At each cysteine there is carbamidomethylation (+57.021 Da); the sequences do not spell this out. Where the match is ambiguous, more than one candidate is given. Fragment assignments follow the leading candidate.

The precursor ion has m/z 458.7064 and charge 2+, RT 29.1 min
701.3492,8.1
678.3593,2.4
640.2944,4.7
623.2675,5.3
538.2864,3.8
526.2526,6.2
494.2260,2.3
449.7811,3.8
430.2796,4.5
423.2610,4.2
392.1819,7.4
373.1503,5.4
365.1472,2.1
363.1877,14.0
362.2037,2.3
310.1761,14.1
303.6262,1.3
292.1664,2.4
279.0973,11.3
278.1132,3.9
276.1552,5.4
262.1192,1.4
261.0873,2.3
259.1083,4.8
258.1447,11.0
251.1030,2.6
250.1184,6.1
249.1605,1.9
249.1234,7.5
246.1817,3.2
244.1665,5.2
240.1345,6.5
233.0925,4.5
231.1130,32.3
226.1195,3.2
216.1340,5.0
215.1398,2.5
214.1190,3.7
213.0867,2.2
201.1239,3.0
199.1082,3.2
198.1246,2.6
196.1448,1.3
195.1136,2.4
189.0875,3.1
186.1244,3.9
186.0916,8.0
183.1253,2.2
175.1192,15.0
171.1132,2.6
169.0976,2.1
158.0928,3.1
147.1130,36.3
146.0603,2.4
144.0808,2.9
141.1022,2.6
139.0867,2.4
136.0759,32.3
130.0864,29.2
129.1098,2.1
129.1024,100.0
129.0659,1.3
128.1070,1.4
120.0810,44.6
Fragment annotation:
y1 +K: 147.1130
y2 +E: 276.1552
y3 +S: 363.1877
y4 +Y: 526.2526
y5 +N: 640.2944
y1-H2O: 129.1024
y1-NH3: 130.0864
y2-H2O: 258.1447
y5-NH3: 623.2675
b2-H2O: 259.1083
b3-H2O: 373.1503
a2: 249.1234
internal NYS: 365.1472
Imm-F: 120.0810
Imm-Y: 136.0759
Best match: EFNYSEK
Confidence in the match: 0.99
Alternative assignments: none in contention
Formula: C41H57N9O15; Precursor error: +0.9 ppm; Matched intensity: 58%; Backbone bonds with an ion: 5 of 6; Protein's organism: Treponema denticola; Observed mass: 915.398 Da
Another precursor seems to contribute: SKYDLYK [z=2] - b2 216.1340, y2 310.1761, y3 423.2610, b4 494.2260, y4 538.2864, y5 701.3492

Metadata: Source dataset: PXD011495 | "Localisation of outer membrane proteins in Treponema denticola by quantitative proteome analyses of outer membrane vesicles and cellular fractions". The sample was prepared from Treponema denticola ATCC 35405. The sample was digested using trypsin. Acquired on Q Exactive with HCD.